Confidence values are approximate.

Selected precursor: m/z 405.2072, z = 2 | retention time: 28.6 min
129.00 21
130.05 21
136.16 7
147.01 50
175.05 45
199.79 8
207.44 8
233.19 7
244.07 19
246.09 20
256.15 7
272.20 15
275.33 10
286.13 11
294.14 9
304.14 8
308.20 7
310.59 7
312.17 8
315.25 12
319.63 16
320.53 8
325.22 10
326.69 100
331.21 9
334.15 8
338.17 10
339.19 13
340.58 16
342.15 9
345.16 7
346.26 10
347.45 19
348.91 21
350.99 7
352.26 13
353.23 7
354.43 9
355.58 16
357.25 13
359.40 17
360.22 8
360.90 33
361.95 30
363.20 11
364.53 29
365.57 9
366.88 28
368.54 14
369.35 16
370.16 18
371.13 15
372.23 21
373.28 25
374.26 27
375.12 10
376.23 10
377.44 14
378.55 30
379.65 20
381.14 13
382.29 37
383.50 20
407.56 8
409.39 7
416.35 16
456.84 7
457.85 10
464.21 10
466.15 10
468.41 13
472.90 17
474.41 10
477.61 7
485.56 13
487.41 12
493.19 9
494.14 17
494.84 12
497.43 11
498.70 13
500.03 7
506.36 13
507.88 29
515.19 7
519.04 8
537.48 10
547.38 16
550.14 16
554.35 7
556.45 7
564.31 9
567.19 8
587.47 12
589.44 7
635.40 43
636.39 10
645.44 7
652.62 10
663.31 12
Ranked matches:
1. SSEM(ox)LVK 98%
Modified residues: oxidation on M4 | Explained intensity: 16% | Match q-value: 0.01 | Species: Homo sapiens | Order taken from the database: none
Peak labels:
147.01	y1 or a2
175.05	b2
246.09	y2
286.13	b3-H2O
304.14	b3
359.40	y3
506.36	y4
564.31	b5
635.40	y5
636.39	y5 isotope
663.31	b6

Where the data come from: organism=Homo sapiens. Conditions of this sample: strain: 38HK (HPV38 E6/E7-transformed keratinocytes); material: nuclear protein extract; extract: tandem affinity purification (IgG then calmodulin). Cleavage enzyme: trypsin. Spectra were recorded on LTQ Orbitrap Elite using CID fragmentation. Fragment tolerance: 0.5 m/z.